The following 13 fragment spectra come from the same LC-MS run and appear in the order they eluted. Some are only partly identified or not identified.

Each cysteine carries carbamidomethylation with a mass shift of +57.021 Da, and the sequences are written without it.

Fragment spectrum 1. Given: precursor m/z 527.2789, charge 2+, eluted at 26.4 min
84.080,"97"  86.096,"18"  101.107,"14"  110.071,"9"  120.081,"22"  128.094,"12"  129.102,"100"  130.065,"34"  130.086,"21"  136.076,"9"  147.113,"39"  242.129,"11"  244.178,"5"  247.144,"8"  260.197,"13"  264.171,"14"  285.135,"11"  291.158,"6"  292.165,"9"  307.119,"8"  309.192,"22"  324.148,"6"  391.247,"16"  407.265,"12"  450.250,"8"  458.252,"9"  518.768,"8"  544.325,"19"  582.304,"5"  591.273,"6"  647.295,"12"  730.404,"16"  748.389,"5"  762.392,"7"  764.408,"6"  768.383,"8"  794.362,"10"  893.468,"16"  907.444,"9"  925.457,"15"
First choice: KYW[+31.9898]HFIK [90%]
Ions assigned:
y1-H2O	129.102
K-NH3 immonium	84.080
y1	147.113
F immonium	120.081
y1-NH3	130.086
y4	544.325
L/I immonium	86.096
y6	925.457
a1	101.107
a2	264.171
y2	260.197
b4	647.295
y3	407.265
b5	794.362
H immonium	110.071
b6	907.444
Y immonium	136.076
b2	292.165
precursor-NH3(2+)	518.768
y5	762.392
b4(2+)	324.148

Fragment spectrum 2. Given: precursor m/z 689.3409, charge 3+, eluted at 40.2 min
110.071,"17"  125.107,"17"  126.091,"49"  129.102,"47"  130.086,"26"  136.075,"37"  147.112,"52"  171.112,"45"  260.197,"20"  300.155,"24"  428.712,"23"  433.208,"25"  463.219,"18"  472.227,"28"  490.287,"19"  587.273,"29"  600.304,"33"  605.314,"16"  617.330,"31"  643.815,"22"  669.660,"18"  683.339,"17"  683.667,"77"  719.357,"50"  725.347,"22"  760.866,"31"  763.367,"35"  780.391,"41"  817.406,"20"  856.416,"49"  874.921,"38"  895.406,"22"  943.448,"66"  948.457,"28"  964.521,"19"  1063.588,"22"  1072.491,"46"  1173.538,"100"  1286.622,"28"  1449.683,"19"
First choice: [+42.0106]-KFDIAYITESHNDETLK [90%]
Ions assigned:
y10	1173.538
precursor-NH3(3+)	683.667
y8	943.448
y1	147.112
y6	719.357
y7	856.416
y1-H2O	129.102
y9	1072.491
b1	171.112
b6	780.391
y15(2+)	874.921
Y immonium	136.075
b6-NH3	763.367
b5-NH3	600.304
b5	617.330
y13(2+)	760.866
y10(2+)	587.273
y16(2+)	948.457
y8(2+)	472.227
y11	1286.622
y1-NH3	130.086
b3	433.208
int(DIA)	300.155
y7(2+)	428.712
y11(2+)	643.815
y12(2+)	725.347
b15-NH3(2+)	895.406
y14(2+)	817.406
y2	260.197
y12	1449.683
y4	490.287
y8-H2O(2+)	463.219
precursor-H2O(3+)	683.339
H immonium	110.071
y5	605.314

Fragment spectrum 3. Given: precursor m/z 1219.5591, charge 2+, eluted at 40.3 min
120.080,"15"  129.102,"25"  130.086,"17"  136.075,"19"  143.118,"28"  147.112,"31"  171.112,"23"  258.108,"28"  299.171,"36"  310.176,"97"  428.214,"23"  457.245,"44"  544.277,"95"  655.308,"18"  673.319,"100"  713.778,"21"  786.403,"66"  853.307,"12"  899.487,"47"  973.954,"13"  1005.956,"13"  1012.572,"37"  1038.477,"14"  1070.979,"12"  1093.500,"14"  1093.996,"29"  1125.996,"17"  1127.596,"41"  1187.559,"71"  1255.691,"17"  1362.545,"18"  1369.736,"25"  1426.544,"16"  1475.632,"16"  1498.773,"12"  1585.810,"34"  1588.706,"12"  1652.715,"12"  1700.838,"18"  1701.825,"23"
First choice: AVQEM[+15.9949]M[+31.9898]DSENKDLLIESFYK [90%]
Ions assigned:
y5	673.319
y2	310.176
y4	544.277
precursor-CH4SO(2+)	1187.559
y6	786.403
y7	899.487
y3	457.245
y9	1127.596
y8	1012.572
b3	299.171
y13	1585.810
y1	147.112
a2	143.118
int(QE)	258.108
y11	1369.736
y1-H2O	129.102
b2	171.112
b4	428.214
b12(2+)	713.778
Y immonium	136.075
y5-H2O	655.308
y14	1700.838
b12-CH4SO	1362.545
y18-NH3(2+)	1125.996
y10	1255.691
y1-NH3	130.086
b13-CH4SO	1475.632
b12	1426.544
F immonium	120.080
y16-CH4SO(2+)	973.954
y16(2+)	1005.956
b7	853.307
b14-CH4SO	1588.706
b14	1652.715
y12	1498.773

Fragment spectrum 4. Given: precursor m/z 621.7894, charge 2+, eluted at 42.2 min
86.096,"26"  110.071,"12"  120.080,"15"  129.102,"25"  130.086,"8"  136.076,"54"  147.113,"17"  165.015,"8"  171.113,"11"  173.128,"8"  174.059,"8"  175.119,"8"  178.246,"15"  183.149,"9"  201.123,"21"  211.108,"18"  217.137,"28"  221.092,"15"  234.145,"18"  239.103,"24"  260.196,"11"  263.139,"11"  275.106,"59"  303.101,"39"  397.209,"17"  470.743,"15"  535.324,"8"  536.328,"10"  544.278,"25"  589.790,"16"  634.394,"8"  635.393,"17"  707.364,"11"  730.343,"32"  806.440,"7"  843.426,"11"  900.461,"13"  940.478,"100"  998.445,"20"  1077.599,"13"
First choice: [+26.0157]-M[+15.9949]EPIGEFYSK [90%]
Ions assigned:
y8	940.478
a2	275.106
Y immonium	136.076
b2	303.101
y6	730.343
L/I immonium	86.096
y1-H2O	129.102
y4	544.278
b2-CH4SO	239.103
y2	234.145
y1	147.113
y3	397.209
precursor-CH4SO(2+)	589.790
y8(2+)	470.743
F immonium	120.080
int(IG)	171.113
y7	843.426
b1	174.059
y1-NH3	130.086

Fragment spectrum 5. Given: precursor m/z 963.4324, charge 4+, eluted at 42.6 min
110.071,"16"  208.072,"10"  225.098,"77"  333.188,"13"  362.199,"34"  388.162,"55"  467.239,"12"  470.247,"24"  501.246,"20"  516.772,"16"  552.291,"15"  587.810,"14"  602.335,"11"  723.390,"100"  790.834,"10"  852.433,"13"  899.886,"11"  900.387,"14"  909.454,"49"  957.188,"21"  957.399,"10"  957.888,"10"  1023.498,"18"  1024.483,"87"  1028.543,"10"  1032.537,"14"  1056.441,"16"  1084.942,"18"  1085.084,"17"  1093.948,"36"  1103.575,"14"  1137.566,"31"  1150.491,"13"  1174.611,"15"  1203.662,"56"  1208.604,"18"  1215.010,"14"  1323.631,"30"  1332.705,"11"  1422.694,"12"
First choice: SHYIYDNYHLNCFADDTGLEVDALN[+0.9840]GEPGVHSAR [98%]
Ions assigned:
y7	723.390
y10	1024.483
b2	225.098
b3	388.162
y9	909.454
b18(2+)	1093.948
y7(2+)	362.199
y11	1137.566
y13	1323.631
y4	470.247
b4	501.246
b18-H2O(2+)	1084.942
y12	1208.604
b8	1056.441
H immonium	110.071
y5-NH3	552.291
b14(2+) isotope	900.387
b20(2+)	1215.010
y8	852.433
y3	333.188
b19(2+)	1150.491
y14	1422.694
b14(2+)	899.886
b15(2+)	957.399
b12(2+)	790.834

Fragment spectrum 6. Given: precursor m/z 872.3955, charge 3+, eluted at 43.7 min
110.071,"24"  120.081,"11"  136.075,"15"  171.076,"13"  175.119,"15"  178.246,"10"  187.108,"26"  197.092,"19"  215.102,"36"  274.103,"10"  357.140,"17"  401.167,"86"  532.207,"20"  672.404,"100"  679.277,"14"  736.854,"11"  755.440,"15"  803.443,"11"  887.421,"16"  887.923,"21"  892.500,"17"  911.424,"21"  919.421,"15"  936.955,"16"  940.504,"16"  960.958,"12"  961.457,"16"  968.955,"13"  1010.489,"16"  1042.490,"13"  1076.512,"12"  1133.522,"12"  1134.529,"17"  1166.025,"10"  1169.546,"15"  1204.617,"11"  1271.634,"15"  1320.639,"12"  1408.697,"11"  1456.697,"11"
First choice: [+26.0157]-TSADMFVM[+15.9949]AYHDTYHMPVSITR [80%]; or [+26.0157]-TSADMFVMAYH[+15.9949]DTYHMPVSITR [5%]
The doubt is over which residue is modified.
Ions assigned (best match):
y6	672.404
b4	401.167
b2	215.102
a2	187.108
H immonium	110.071
y15-CH4SO(2+) isotope	887.923
b5	532.207
b2-H2O	197.092
y15-CH4SO(2+)	887.421
y8	940.504
y17-CH4SO(2+)	1010.489
y16-CH4SO(2+)	936.955
Y immonium	136.075
y1	175.119
y15(2+)	919.421
b6	679.277
y17(2+)	1042.490
y16(2+)	968.955
y10	1204.617
y7	803.443
y12	1456.697
F immonium	120.081
int(SAD)	274.103

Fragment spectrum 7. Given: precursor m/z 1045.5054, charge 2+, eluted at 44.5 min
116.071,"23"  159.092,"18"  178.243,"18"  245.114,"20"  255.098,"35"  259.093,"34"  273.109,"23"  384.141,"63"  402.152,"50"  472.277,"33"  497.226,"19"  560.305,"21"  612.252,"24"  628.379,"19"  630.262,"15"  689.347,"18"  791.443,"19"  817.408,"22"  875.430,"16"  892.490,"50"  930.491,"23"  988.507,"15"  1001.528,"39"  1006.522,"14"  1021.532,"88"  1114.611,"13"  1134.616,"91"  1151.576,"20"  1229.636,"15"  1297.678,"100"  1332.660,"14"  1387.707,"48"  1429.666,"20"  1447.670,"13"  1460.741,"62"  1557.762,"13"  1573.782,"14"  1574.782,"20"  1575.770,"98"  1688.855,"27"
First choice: E[+14.0157]EEIDYYIETYRPLDK [45%]; or EE[+14.0157]EIDYYIETYRPLDK [45%]
The doubt is over which residue is modified.
Ions assigned (best match):
y10	1297.678
y12	1575.770
y9	1134.616
y8	1021.532
b3-H2O	384.141
y11	1460.741
b3	402.152
y7	892.490
b2-H2O	255.098
int(EE)	259.093
y4	472.277
y13	1688.855
b5-H2O	612.252
b2	273.109
a1	116.071
a2	245.114
y5	628.379
y6	791.443
b4-H2O	497.226
b5	630.262
y12-H2O	1557.762

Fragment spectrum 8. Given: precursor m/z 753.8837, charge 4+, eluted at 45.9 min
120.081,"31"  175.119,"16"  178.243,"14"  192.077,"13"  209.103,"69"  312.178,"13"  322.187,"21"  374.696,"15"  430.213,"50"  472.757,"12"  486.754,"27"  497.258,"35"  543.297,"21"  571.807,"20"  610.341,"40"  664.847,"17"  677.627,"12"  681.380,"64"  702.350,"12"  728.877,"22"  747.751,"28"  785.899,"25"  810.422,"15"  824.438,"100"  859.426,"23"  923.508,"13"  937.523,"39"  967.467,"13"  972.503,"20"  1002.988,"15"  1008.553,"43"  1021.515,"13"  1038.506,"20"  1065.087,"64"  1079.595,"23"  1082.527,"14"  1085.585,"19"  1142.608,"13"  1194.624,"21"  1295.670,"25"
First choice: AHIANSHQILGWQNFTDAAIE[+14.0157]ALNAHR [90%]
Ions assigned:
y7	824.438
b2	209.103
y6	681.380
b8(2+)	430.213
y9	1008.553
y5	610.341
y8	937.523
y4	497.258
F immonium	120.081
b9(2+)	486.754
y12	1295.670
b14(2+)	785.899
y10	1079.595
b8	859.426
b13(2+)	728.877
b3	322.187
b10(2+)	543.297
y11	1194.624
b19(2+)	1038.506
b11(2+)	571.807
b9	972.503
b10	1085.585
b12(2+)	664.847
y1	175.119
b18(2+)	1002.988
y2	312.178
b17(2+)	967.467
b11	1142.608

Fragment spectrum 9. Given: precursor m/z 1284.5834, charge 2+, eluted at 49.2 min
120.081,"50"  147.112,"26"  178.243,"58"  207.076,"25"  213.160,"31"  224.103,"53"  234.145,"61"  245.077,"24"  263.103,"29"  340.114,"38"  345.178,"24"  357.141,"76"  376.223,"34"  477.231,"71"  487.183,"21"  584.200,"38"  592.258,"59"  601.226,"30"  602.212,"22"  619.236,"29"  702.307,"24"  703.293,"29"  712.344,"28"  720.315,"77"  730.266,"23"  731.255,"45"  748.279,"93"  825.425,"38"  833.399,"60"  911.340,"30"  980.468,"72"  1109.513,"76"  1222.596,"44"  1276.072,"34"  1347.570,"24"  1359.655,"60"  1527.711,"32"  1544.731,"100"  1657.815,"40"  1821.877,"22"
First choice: [+42.0106]-QADFDEYIGQHIEFIQDNESK [40%]
Ions assigned:
y13	1544.731
b6	748.279
y6	720.315
y9	1109.513
b3	357.141
y8	980.468
y4	477.231
y2	234.145
y7	833.399
y11	1359.655
y5	592.258
b2-H2O	224.103
F immonium	120.081
b6-NH3	731.255
y10	1222.596
y14	1657.815
b3-NH3	340.114
precursor-NH3(2+)	1276.072
y13-NH3	1527.711
b7	911.340
b5-H2O	601.226
y6-NH3	703.293
b5	619.236
int(DF)	263.103
y1	147.112
int(DE)	245.077
y6-H2O	702.307
y3-H2O	345.178
b6-H2O	730.266
b5-NH3	602.212
b4-NH3	487.183

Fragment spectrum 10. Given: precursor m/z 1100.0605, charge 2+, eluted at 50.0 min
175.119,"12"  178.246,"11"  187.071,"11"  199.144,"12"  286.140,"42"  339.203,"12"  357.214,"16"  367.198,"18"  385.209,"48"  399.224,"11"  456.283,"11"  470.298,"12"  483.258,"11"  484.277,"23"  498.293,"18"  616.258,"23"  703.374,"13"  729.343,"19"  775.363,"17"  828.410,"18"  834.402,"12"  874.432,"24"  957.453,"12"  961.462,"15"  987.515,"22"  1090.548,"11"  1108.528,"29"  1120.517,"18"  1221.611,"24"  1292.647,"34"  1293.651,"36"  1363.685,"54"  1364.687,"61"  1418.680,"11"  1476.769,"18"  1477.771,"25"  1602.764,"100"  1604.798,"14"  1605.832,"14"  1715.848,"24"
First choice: EGVVVLPSGLQYEVIAEGN[-17.0265]DK [70%]
Ions assigned:
y15	1602.764
b4	385.209
b3	286.140
y16	1715.848
y6	616.258
b5	484.277
y7	729.343
y8	828.410
b4-H2O	367.198
y10	1120.517
a4	357.214
int(VV)	199.144
y9	957.453
b2	187.071
y13	1418.680
int(PSGLQ)	483.258
a5	456.283

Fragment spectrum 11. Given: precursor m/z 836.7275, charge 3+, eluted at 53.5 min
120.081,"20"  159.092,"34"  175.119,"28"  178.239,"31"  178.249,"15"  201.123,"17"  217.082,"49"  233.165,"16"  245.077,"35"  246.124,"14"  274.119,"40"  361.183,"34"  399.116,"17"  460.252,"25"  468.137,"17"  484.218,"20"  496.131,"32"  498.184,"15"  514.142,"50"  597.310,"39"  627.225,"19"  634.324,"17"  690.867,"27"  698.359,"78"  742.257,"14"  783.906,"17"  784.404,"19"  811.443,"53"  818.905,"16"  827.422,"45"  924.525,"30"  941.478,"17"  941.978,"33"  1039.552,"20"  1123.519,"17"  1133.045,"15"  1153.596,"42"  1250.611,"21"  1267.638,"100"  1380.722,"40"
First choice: DEN[-17.0265]GDIDISWINNDLITHVADR [70%]
Ions assigned:
y11	1267.638
y6	698.359
y7	811.443
b5	514.142
a2	217.082
y14(2+)	827.422
y10	1153.596
int(SW)	274.119
y12	1380.722
y5	597.310
b2	245.077
W immonium	159.092
y3	361.183
y16(2+) isotope	941.978
b5-H2O	496.131
y8	924.525
y1	175.119
y12(2+)	690.867
y4	460.252
y11-NH3	1250.611
y9	1039.552
b6	627.225
y13(2+) isotope	784.404
y16(2+)	941.478
y11(2+)	634.324
b4	399.116
int(IS)	201.123
y13(2+)	783.906
y14-NH3(2+)	818.905
b7	742.257
int(SW-CO)	246.124

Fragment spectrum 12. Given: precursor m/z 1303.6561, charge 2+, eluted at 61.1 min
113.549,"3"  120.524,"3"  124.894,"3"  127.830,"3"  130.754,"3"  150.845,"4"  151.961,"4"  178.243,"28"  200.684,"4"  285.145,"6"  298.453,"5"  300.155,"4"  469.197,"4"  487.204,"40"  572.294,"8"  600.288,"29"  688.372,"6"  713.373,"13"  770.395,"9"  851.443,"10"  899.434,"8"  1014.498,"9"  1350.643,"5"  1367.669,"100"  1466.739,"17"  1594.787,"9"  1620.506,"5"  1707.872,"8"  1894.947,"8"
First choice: [+42.0106]-IESDLLGELQVPANAYYGVQTQR [90%]
Ions assigned:
y12	1367.669
b4	487.204
b5	600.288
y13	1466.739
b6	713.373
y7	851.443
y8	1014.498
y14	1594.787
b7	770.395
b8	899.434
a5	572.294
y15	1707.872
y6	688.372
b2	285.145
y12-NH3	1350.643
b4-H2O	469.197
int(LGE)	300.155

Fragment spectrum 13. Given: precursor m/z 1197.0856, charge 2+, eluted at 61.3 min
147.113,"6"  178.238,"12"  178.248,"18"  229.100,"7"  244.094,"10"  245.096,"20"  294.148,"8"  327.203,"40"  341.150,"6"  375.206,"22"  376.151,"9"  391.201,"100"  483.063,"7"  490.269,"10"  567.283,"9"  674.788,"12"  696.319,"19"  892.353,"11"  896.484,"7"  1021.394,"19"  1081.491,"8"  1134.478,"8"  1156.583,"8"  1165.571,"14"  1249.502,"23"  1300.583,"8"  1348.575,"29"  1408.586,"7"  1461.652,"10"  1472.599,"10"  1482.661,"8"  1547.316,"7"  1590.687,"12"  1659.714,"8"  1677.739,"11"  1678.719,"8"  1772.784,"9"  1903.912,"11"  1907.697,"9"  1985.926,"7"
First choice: [+42.0106]-YSTMTHEELDVLESILVPM[+15.9949]K [35%]
Ions assigned:
y3	391.201
y3-CH4SO	327.203
b11	1348.575
b10	1249.502
int(PM[+15.9949])	245.096
b8	1021.394
b13	1590.687
b11(2+)	674.788
b14	1677.739
b7	892.353
b16	1903.912
y4	490.269
b12	1461.652
b3-H2O	376.151
b9	1134.478
b14-H2O	1659.714
y2	294.148
y1	147.113

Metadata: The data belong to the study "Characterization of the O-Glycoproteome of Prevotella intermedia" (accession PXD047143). Sample origin: Prevotella intermedia ATCC 25611 = DSM 20706. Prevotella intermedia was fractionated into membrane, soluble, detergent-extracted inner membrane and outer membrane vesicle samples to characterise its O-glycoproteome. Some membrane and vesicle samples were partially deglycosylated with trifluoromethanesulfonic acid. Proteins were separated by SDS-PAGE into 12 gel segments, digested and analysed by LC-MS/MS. The sample: strain: ATCC 25611. The digestion used trypsin. For these measurements the instrument was Orbitrap Fusion Lumos and fragmentation was done by HCD.